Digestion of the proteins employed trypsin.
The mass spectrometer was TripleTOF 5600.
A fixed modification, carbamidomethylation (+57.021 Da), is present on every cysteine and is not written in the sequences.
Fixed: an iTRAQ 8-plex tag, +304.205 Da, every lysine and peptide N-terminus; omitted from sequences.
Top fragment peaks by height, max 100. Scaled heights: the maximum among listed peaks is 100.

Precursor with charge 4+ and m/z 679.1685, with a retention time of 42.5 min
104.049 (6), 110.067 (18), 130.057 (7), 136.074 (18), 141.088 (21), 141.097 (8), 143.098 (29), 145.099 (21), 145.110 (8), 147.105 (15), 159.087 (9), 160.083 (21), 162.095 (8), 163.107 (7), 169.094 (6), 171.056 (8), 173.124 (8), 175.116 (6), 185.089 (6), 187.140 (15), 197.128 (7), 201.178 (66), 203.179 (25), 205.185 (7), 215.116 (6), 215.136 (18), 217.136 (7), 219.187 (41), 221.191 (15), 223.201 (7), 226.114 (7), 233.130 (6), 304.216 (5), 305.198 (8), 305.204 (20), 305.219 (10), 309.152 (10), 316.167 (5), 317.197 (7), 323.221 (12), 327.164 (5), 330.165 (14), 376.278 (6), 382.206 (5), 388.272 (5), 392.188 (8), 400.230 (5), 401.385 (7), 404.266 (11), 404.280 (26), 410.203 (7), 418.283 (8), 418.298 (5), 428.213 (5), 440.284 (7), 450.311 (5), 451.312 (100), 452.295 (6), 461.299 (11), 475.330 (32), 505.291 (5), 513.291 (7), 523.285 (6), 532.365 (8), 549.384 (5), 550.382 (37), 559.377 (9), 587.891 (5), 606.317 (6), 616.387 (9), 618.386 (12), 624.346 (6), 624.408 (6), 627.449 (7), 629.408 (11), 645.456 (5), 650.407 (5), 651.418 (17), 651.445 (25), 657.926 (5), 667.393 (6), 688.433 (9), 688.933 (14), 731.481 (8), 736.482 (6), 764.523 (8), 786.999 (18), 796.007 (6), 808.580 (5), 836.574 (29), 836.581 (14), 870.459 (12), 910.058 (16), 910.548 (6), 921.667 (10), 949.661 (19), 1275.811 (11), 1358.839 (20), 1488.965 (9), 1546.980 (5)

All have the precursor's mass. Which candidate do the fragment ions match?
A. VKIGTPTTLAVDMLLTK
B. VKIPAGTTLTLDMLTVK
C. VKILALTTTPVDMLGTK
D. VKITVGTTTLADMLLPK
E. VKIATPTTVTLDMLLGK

Answer: B, VKIPAGTTLTLDMLTVK. Matching b and y ions: 6 for A, 14 for B, 6 for C, 5 for D and 5 for E.

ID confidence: high, 99%
Fragment annotation: y1 = 451.312; y2 = 550.382; b3++ = 475.330; b1 = 404.280; y3 = 651.445; b8-H2O = 1358.839; b3 = 949.661; b10-H2O++ = 786.999; b12++ = 910.058; b8++ = 688.933; b2 = 836.581; internal-TLD = 330.165; b7 = 1275.811; b7-H2O++ = 629.408; a3 = 921.667; b5++ = 559.377; y4 = 764.523; b9-H2O++ = 736.482; b10++ = 796.007; a2 = 808.580; b6++ = 587.891; internal-PAGTT = 428.213; internal-PAGT = 327.164